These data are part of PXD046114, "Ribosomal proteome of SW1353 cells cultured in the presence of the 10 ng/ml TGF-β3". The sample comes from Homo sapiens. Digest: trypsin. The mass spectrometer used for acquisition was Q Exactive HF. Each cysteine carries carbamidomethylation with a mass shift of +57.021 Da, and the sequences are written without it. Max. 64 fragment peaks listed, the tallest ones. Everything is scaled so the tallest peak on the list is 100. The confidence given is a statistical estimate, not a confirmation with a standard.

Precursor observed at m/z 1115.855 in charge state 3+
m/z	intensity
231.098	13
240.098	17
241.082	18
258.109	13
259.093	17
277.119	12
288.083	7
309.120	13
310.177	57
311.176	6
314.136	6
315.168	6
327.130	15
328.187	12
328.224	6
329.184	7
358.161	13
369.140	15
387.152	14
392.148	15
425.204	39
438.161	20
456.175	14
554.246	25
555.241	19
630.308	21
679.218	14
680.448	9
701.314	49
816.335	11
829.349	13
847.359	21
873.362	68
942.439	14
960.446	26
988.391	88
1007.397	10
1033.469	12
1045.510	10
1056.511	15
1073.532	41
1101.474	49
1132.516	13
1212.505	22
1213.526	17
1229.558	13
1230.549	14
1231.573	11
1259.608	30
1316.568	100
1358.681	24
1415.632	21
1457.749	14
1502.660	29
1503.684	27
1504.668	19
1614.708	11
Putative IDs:
1) LITETNCQLWVVEEQSVSQIDGDFEDYK, 99%
Molecular formula: C146H221N35O53S
Share of listed intensity explained: 74%
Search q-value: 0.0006
From protein: ATP-binding cassette sub-family F member 1 (ABCF1, Q8NE71)
Position in protein: 801-828
Taxon: Homo sapiens
Precursor neutral mass: 3344.543 Da
Ion assignments: {"int(TE)": 231.098, "int(EQ-H2O)": 240.098, "int(EE-H2O)": 241.082, "int(EQ)": 258.109, "int(EE)": 259.093, "int(FE)": 277.119, "int(DGD)": 288.083, "y2+": 310.177, "int(QSV)": 315.168, "int(VVE)": 328.187, "b3+": 328.224, "int(SQI)": 329.184, "int(VEE)": 358.161, "int(EEQ-H2O)": 369.140, "int(EEQ)": 387.152, "int(DFE)": 392.148, "y3+": 425.204, "y4+": 554.246, "y5+": 701.314, "y6+": 816.335, "y7+": 873.362, "b8-H2O+": 942.439, "b8+": 960.446, "y8+": 988.391, "b9-NH3+": 1056.511, "b9+": 1073.532, "y9+": 1101.474, "y10-NH3+": 1212.505, "b10+": 1259.608, "y11+": 1316.568, "b11+": 1358.681, "y12+": 1415.632, "b12+": 1457.749, "y13+": 1502.660}